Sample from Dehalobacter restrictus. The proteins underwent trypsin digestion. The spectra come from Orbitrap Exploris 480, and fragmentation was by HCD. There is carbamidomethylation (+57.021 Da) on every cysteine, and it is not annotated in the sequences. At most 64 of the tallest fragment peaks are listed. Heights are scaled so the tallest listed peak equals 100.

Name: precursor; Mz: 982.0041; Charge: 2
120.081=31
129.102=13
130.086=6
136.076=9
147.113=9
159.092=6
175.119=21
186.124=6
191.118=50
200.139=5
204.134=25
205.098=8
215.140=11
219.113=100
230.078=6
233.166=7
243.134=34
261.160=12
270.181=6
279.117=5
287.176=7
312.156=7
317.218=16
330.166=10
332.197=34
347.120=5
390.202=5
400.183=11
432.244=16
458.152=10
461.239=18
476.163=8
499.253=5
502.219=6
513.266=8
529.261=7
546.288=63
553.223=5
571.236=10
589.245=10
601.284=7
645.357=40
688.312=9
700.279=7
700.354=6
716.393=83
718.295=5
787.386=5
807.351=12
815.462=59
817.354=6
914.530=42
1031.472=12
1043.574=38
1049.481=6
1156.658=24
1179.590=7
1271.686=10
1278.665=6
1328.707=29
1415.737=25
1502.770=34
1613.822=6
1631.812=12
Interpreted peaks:
F immonium	120.081
y1-H2O	129.102
y1-NH3	130.086
y1	147.113
y2-H2O	186.124
a2	191.118
y2	204.134
int(LE-CO)	215.140
b2	219.113
int(ND)	230.078
int(FL-CO)	233.166
int(LE)	243.134
int(FL)	261.160
int(VVA)	270.181
int(LES-H2O)	312.156
y3	317.218
int(LES)	330.166
b3	332.197
int(SSGD)	347.120
int(FLE)	390.202
int(AVND)	400.183
y4	432.244
b4	461.239
y5-NH3	529.261
y5	546.288
y6	645.357
y7	716.393
b8	807.351
y8	815.462
y9	914.530
b10-H2O	1031.472
y10	1043.574
b10	1049.481
y11	1156.658
y12	1271.686
y13	1328.707
y14	1415.737
y15	1502.770
y16	1631.812
Likeliest peptide: AFLESSGDLEVVAVNDLGK
Estimated confidence: 99%
Modified residues: none
Bond coverage: 17 of 18
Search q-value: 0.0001
From protein: Glyceraldehyde-3-phosphate dehydrogenase (gap, A0A857DIQ6)
Organism: Dehalobacter restrictus
Residues whose order the peaks leave open: A1-F2